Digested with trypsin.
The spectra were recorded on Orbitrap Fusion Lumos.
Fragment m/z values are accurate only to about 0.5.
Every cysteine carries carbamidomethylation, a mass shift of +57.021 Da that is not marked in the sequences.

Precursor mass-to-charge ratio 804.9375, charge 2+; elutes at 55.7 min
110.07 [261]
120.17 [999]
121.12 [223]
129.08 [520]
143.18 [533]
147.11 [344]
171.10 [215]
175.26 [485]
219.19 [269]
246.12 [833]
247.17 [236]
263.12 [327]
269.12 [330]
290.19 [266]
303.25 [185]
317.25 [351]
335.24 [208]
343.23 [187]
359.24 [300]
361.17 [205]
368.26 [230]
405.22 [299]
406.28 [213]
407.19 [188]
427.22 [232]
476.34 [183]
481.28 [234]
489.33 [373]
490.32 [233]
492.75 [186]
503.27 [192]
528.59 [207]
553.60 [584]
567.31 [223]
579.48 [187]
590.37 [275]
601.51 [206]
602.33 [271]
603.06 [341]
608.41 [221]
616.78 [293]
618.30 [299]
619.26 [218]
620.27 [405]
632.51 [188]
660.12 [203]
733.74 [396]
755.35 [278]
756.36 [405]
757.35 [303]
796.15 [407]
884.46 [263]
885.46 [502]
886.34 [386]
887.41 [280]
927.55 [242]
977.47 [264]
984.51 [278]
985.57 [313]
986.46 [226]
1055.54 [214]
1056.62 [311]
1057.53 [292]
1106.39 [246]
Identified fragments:
- immonium F, 120.17
- y2+, 246.12
- y1-H2O+, 129.08
- p-H2O++, 796.15
- b9++, 489.33
- y3+, 317.25
- y1+, 147.11
- y14++, 755.35
- a2+, 219.19
- b9+, 977.47
- immonium H, 110.07
- y9+, 927.55
- y11++, 567.31
- y6+, 632.51
- b4+, 476.34
Putative IDs:
- VFQTHS(-18.01)PVVDSIAVK	0.80
Observed mass: 1607.860 Da